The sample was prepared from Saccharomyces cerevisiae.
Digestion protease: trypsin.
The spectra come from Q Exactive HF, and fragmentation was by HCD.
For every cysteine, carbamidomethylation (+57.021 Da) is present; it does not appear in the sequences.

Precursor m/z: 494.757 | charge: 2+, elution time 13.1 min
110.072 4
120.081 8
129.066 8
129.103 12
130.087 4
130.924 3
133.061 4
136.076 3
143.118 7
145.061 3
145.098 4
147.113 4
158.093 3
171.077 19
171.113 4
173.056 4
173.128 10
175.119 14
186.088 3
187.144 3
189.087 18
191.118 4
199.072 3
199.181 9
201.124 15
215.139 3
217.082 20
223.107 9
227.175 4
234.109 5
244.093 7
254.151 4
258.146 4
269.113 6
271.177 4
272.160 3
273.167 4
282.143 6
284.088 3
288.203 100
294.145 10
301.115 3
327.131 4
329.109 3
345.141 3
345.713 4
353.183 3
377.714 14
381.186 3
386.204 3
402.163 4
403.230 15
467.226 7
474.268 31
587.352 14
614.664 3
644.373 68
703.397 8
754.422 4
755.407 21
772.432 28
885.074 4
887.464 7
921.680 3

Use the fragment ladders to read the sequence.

The 2+ precursor at m/z 494.757 corresponds to a neutral mass of 987.499 Da.

Series: y; read from: C-terminus; start: water plus a proton (19.018):
y1 175.119: +156.101 = R
y2 288.203: +113.084 = L/I
y3 403.230: +115.027 = D
y4 474.268: +71.038 = A
y5 587.352: +113.084 = L/I
y6 644.373: +57.021 = G
y7 772.432: +128.059 = Q
y8 887.464: +115.032 = D
Last y -> MH+ (whole peptide): 101.04 = T

b series, N-terminal end first, starting from the mass of a proton (1.007):
b2 217.082: +216.075 = possibly D + T, or E + S
b3 345.141: +128.059 = Q
b4 402.163: +57.022 = G

Match = TDQGLADLR, mass (calc.) = 987.499 Da. The mass differences alone cannot distinguish L from I.

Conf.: 99%
Peak assignments: 175.119 [y(1)] | 288.203 [y(2)] | 403.230 [y(3)] | 474.268 [y(4)] | 587.352 [y(5)] | 644.373 [y(6)] | 772.432 [y(7)] | 887.464 [y(8)] | 217.082 [b(2)] | 345.141 [b(3)] | 402.163 [b(4)] | 158.093 [y(1)-NH3] | 271.177 [y(2)-NH3] | 386.204 [y(3)-NH3] | 754.422 [y(7)-H2O] | 755.407 [y(7)-NH3] | 377.714 [y(7)-H2O++] | 199.072 [b(2)-H2O] | 327.131 [b(3)-H2O] | 189.087 [a(2)] | 143.118 [GL-CO internal] | 171.113 [GL internal] | 186.088 [QG internal] | 244.093 [DQ internal] | 301.115 [DQG internal]